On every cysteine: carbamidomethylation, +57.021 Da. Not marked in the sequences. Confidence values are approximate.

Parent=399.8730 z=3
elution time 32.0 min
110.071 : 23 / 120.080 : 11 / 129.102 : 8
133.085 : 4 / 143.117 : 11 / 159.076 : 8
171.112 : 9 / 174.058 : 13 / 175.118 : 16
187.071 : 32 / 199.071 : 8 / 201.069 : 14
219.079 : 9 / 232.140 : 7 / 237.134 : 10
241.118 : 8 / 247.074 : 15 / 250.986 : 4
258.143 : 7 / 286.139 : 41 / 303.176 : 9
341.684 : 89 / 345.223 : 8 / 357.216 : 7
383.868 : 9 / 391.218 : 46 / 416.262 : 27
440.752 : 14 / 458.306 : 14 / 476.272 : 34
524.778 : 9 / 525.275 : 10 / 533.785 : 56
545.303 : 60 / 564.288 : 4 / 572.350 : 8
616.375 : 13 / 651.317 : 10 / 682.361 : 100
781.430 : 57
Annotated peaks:
ion	m/z
y(1)	175.12
y(2)	303.18
y(3)	416.26
y(4)	545.30
y(5)	682.36
y(5)(2+)	341.68
y(6)	781.43
y(6)(2+)	391.22
y(7)(2+)	440.75
y(8)(2+)	476.27
y(9)(2+)	533.79
b(2)	247.07
y(9)-18(2+)	524.78
y(9)-17(2+)	525.28
a(2)	219.08
int AV-28	143.12
int DA-28	159.08
int AV	171.11
int DA	187.07
int VH	237.13
int DAV	286.14
H immonium	110.07
Assignment: MDAVVHEIQR
Est. probability: 99%
Competing matches: none
Mods: none
Precursor mass error: -0.0 ppm
Explained intensity: 81%
Cleavages seen: 9 of 9
From protein: Cytochrome P450 2E1 (CYP2E1, P05181)
Order not shown by the fragments: none

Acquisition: This sample is of Homo sapiens origin. Fragmentation method: HCD.